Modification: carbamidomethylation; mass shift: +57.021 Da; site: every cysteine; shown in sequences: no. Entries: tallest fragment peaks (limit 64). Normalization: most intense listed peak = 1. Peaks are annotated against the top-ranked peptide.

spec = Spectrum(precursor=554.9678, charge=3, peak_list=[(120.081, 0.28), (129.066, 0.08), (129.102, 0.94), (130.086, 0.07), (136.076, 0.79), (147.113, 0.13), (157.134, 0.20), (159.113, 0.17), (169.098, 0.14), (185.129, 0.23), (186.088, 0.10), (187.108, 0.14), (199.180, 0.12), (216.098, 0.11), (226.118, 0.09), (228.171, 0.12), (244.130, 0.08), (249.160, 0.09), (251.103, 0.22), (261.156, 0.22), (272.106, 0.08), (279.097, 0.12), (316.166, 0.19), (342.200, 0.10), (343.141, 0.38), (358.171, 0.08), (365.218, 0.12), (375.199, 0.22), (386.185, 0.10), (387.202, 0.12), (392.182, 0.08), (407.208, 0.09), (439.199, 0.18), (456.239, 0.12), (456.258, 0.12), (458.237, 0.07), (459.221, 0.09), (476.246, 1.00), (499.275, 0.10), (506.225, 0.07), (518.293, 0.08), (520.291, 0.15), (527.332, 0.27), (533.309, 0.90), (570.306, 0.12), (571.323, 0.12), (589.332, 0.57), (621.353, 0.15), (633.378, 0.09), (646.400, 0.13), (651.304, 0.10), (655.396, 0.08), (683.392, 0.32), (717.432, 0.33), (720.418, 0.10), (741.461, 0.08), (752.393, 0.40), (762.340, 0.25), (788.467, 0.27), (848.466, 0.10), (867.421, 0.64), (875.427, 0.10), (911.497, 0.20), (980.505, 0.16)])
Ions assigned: 147.113: y1 +K | 365.218: y3 +FA | 533.309: y5 +PA | 646.400: y6 +I | 717.432: y7 +A | 788.467: y8 +A | 506.225: b4 | 762.340: b7 +AGQ | 875.427: b8 +L | 129.102: y1-H2O | 130.086: y1-NH3 | 216.098: a2 | 316.166: internal PAF | 387.202: internal PAFA | 120.081: imm. F | 136.076: imm. Y
Proposed peptide: QDVYAGQLAAIPAFAK
Posterior probability: 99%
Modified residues: none; Chemical formula: C77H119N19O22; Mass error: +2.3 ppm; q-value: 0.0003; Species: Nematostella vectensis; Precursor neutral mass: 1661.882 Da; Residues the ladder does not order: Q1-Y4, A5-Q7, P12-A13, F14-A15

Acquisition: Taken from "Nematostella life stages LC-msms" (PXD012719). The sample under study is from Nematostella vectensis. Digestion enzyme: trypsin. Which instrument? Q Exactive. Where isotope peaks gave a fragment's charge, it was converted to its singly charged m/z.